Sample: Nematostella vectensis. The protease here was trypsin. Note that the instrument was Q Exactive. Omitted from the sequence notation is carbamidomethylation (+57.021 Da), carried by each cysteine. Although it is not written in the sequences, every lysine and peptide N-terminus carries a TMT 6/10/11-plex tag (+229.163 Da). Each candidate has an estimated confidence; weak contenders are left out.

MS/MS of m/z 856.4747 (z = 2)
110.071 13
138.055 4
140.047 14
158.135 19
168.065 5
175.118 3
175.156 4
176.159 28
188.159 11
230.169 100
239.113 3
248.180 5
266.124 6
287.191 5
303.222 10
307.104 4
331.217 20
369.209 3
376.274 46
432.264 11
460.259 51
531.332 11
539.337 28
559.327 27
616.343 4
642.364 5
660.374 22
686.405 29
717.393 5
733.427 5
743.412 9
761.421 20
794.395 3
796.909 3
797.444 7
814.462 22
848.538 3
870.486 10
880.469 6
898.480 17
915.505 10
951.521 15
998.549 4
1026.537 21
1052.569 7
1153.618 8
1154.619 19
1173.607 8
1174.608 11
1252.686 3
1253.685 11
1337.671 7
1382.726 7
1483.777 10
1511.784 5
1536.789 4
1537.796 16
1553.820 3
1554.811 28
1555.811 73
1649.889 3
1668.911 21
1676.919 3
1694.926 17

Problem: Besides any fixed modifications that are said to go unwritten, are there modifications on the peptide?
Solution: No modification to report.

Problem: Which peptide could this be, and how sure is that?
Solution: TEVTTHQFYK - 99%

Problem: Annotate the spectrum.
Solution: 110.07 [imm. H], 230.17 [intact tag], 239.11 [TH internal], 266.12 [HQ internal], 303.22 [a1], 331.22 [b1], 376.27 [y1], 432.26 [a2], 460.26 [b2], 531.33 [a3], 539.34 [y2], 559.33 [b3], 642.36 [b4-H2O], 660.37 [b4], 686.41 [y3], 733.43 [a5], 743.41 [b5-H2O], 761.42 [b5], 797.44 [y4-NH3], 814.46 [y4], 870.49 [a6], 880.47 [b6-H2O], 898.48 [b6], 951.52 [y5], 998.55 [a7], 1026.54 [b7], 1052.57 [y6], 1153.62 [y7], 1173.61 [b8], 1174.61 [b8 iso1], 1252.69 [y8]

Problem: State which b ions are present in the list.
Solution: b1, b2, b3, b4, b5, b6, b7 and b8.